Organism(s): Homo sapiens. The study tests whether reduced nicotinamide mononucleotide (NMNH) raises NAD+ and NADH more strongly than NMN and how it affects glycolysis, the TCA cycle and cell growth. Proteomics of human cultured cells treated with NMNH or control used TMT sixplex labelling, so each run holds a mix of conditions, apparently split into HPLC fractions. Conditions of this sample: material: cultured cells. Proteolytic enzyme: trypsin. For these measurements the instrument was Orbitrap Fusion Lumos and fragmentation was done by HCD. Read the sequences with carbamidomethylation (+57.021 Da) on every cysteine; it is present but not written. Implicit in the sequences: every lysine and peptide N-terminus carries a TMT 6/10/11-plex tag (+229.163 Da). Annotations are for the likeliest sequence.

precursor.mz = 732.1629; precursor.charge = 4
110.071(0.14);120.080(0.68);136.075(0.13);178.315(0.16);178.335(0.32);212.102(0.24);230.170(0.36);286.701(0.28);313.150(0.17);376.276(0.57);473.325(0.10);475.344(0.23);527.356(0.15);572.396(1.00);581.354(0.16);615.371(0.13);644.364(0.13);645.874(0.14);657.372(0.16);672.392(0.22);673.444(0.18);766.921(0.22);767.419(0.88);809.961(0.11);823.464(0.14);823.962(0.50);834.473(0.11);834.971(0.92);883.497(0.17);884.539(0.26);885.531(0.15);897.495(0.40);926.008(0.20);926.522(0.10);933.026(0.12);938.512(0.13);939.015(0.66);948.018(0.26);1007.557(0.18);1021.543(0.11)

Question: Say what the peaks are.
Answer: 120.080 = immonium F, 212.102 = int(PN), 230.170 = whole tag, 286.701 = y3^2, 313.150 = int(PNT), 376.276 = y1, 475.344 = y2, 572.396 = y3, 581.354 = b6^2, 645.874 = b7^2, 657.372 = b4, 673.444 = y4, 767.419 = b10^2, 823.962 = b11^2, 884.539 = y6, 897.495 = b12^2, 939.015 = b13-18^2, 948.018 = b13^2

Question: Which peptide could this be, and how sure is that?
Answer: ALQDFKEGN[Deamidated]AIFTFPNTPVK
How sure: probable, 95%

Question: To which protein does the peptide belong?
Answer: Sulfide:quinone oxidoreductase, mitochondrial (SQOR, Q9Y6N5), residues 181 to 200.